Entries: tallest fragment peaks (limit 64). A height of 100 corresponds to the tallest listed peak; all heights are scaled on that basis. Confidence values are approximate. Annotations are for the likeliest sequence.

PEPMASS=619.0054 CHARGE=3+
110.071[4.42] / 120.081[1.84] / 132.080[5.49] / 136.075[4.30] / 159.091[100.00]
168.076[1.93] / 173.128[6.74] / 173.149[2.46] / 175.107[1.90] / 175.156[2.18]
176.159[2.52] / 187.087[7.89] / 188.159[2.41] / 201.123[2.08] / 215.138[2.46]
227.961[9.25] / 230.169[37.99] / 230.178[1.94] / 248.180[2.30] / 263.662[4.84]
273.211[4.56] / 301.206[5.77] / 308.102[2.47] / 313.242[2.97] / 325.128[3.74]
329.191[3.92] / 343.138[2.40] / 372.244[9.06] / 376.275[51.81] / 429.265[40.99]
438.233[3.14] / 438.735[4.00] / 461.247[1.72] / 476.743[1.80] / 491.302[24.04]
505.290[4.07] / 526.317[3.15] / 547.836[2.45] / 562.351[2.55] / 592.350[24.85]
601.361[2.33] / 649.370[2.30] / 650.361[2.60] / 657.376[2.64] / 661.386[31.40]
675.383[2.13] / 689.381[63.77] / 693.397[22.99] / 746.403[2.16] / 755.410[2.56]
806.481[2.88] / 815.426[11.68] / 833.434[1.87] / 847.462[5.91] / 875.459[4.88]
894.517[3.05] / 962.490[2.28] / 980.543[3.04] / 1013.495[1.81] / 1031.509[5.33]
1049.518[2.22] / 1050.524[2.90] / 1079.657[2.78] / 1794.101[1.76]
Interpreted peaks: [(376.275, "y1 +K[+229.1629]"), (491.302, "y2 +D"), (592.350, "y3 +T"), (693.397, "y4 +T"), (806.481, "y5 +L"), (980.543, "y7 +SS"), (301.206, "b1 +[+229.1629]-A"), (372.244, "b2 +A"), (429.265, "b3 +G"), (526.317, "b4 +P"), (689.381, "b5 +Y"), (875.459, "b6 +W"), (962.490, "b7 +S"), (1049.518, "b8 +S"), (675.383, "y4-18"), (1031.509, "b8-18"), (273.211, "a1"), (661.386, "a5"), (847.462, "a6"), (173.128, "int SL-28"), (201.123, "int SL"), (215.138, "int LT"), (136.075, "imm Y"), (159.091, "imm W"), (230.169, "intact tag"), (1050.524, "b8 isotope")]
Putative peptide: [+229.1629]-AAGPYWSSLTTDK[+229.1629]
Match confidence: 99%
PTMs: a TMT 6/10/11-plex tag on the N-terminus and a TMT 6/10/11-plex tag on K13
Formula: C79[13C]8H133N17[15N]2O25
Calculated mass: 1853.9929 Da
Bonds covered: 12 of 12
From protein: Cytosolic Prostaglandin E synthase (cPges, Q9VH95)
Residues: 87-99
Order taken from the database: none

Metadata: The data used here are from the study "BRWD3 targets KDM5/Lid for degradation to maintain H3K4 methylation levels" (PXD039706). The sample is from Drosophila melanogaster. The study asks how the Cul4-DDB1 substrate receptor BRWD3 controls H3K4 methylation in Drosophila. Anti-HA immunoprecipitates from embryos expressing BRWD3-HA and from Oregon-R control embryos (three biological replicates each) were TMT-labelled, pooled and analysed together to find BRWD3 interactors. Digestion of the proteins employed trypsin. The measurements used Orbitrap Fusion as the mass spectrometer and HCD for fragmentation.